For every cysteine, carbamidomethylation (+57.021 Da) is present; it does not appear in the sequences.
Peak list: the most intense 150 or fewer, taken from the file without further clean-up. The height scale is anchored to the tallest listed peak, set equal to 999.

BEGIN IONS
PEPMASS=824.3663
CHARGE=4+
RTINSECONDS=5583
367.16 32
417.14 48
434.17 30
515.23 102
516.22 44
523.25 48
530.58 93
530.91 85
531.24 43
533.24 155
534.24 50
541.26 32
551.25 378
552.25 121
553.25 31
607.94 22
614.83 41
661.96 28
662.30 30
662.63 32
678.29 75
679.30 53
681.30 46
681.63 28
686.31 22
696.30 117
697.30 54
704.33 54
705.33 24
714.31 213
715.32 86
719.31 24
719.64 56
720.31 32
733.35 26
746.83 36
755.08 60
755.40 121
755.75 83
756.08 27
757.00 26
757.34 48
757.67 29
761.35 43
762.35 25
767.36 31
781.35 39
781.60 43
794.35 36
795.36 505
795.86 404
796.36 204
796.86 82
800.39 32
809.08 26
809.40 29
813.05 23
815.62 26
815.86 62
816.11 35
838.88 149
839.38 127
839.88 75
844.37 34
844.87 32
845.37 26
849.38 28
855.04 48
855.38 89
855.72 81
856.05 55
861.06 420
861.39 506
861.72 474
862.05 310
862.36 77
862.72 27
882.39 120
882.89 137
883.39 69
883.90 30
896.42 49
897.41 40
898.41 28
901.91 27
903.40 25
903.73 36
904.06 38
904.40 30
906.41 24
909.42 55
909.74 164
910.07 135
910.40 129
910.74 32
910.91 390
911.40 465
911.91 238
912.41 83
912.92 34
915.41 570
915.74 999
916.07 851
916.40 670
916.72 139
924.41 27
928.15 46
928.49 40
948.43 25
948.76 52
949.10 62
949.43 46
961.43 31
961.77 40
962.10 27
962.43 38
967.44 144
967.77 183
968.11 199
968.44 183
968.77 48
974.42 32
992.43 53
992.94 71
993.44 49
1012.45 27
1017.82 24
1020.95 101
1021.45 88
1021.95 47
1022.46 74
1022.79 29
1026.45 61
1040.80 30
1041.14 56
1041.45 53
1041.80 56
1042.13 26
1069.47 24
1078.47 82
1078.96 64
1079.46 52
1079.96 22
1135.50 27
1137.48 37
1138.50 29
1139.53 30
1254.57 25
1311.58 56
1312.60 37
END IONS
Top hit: SSGYGVYPSQLN[Deamidated]GYGSSPPYSQMDREHSSR (0.90)
PTMs: deamidation on N12
Explained intensity: 77%
Cleavages seen: 14 of 29
Order not shown by the fragments: S1-Y4, P8-Q10, P19-S29
Peaks accounted for:
434.17 → b5-H2O
523.25 → a6
530.58 → y13 3+
530.91 → y13 3+ isotope
531.24 → y13 3+ 2nd isotope
533.24 → b6-H2O
534.24 → b6-H2O isotope
541.26 → internal PSQLN[Deamidated]
551.25 → b6
552.25 → b6 isotope
553.25 → b6 2nd isotope
661.96 → y17 3+
662.30 → y17 3+ isotope
662.63 → y17 3+ 2nd isotope
686.31 → a7
696.30 → b7-H2O
697.30 → b7-H2O isotope
714.31 → b7
715.32 → b7 isotope
719.31 → y19 3+
719.64 → y19 3+ isotope
746.83 → y12 2+
757.00 → y20 3+
757.34 → y20 3+ isotope
757.67 → y20 3+ 2nd isotope
795.36 → y13 2+
795.86 → y13 2+ isotope
796.36 → y13 2+ 2nd isotope
796.86 → y13 2+ 3rd isotope
838.88 → y14 2+
839.38 → y14 2+ isotope
839.88 → y14 2+ 2nd isotope
861.06 → y23 3+
861.39 → y23 3+ isotope
861.72 → y23 3+ 2nd isotope
862.05 → y23 3+ 3rd isotope
882.39 → y15 2+
882.89 → y15 2+ isotope
883.39 → y15 2+ 2nd isotope
901.91 → y16-H2O 2+
910.91 → y16 2+
911.40 → y16 2+ isotope
911.91 → y16 2+ 2nd isotope
912.41 → y16 2+ 3rd isotope
915.41 → y24 3+
915.74 → y24 3+ isotope
916.07 → y24 3+ 2nd isotope
916.40 → y24 3+ 3rd isotope
948.43 → y25 3+
948.76 → y25 3+ isotope
949.10 → y25 3+ 2nd isotope
949.43 → y25 3+ 3rd isotope
967.44 → y26 3+
967.77 → y26 3+ isotope
968.11 → y26 3+ 2nd isotope
968.44 → y26 3+ 3rd isotope
992.43 → y17 2+
992.94 → y17 2+ isotope
993.44 → y17 2+ 2nd isotope
1012.45 → y18-NH3 2+
1020.95 → y18 2+
1021.45 → y18 2+ isotope
1021.95 → y18 2+ 2nd isotope
1026.45 → b10
1040.80 → b29 3+
1041.14 → b29 3+ isotope
1069.47 → y19-H2O 2+
1078.47 → y19 2+
1078.96 → y19 2+ isotope
1079.46 → y19 2+ 2nd isotope
1079.96 → y19 2+ 3rd isotope
1139.53 → b11
1254.57 → b12
1311.58 → b13
1312.60 → b13 isotope

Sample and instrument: This one is from Mus musculus. The sample: run type: fraction series; strain: C57BL/6; material: cerebellum; extract: synaptosome fraction; treatment: DSSO cross-linking; fraction: SCX fraction 18. Digestion: trypsin. How were the spectra acquired? On LTQ Orbitrap Elite, using CID.